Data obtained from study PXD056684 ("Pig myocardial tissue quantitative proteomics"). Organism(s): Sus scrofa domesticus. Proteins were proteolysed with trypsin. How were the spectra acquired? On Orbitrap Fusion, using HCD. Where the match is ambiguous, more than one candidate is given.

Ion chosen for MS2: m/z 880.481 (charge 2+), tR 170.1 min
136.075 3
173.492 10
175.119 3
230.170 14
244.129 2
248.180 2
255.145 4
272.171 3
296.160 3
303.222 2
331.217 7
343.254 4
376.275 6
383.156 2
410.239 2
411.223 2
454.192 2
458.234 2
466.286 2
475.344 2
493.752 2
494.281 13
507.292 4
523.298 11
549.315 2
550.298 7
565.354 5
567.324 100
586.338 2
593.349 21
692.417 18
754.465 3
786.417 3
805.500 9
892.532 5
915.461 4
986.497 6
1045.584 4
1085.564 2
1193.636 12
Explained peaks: [(175.119, "y1"), (272.171, "y2"), (567.324, "y5"), (331.217, "b1"), (494.281, "b2"), (593.349, "b3"), (692.417, "b4"), (805.500, "b5"), (892.532, "b6"), (1193.636, "b8"), (255.145, "y2-NH3"), (549.315, "y5-H2O"), (550.298, "y5-NH3"), (303.222, "a1"), (466.286, "a2"), (565.354, "a3"), (296.160, "internal-PPT"), (136.075, "immonium Y"), (230.170, "whole tag")]
Putative peptide: [TMT6plex]-TYVVLSWDPPTPR (prob. 99%)
Elemental formula: C80[13C]4H127N18[15N]O22; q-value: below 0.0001; Order not shown by the fragments: W7-D8, P9-T11